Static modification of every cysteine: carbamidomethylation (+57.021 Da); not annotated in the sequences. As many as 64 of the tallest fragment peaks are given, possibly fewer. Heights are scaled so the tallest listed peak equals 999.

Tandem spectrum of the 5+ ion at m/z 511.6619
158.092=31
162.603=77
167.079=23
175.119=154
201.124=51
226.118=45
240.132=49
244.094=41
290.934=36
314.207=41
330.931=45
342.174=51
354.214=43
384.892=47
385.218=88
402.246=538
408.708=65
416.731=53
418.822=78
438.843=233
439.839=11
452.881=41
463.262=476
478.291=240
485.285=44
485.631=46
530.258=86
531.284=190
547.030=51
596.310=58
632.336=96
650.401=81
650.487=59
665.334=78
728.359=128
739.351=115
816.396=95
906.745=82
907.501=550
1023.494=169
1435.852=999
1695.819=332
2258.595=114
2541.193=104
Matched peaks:
ion	m/z
y1	175.119
y3	402.246
y4	531.284
y5	632.336
b2	244.094
b14	1695.819
y1-NH3	158.092
y3-NH3	385.218
y6-H2O	728.359
QKP internal	354.214
Top hit: DQQQKPLYHHFTTAINTENIR
Match probability: 90%
Mods: none
Share of listed intensity explained: 27%
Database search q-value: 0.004
Order not fixed by the main ion series: D1-Q2, Q3-A14, I15-N16, N19-I20

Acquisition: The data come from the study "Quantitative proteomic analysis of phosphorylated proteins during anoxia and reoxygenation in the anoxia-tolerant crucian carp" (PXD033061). Sample species: Carassius carassius. Protease: trypsin. Run on Q Exactive.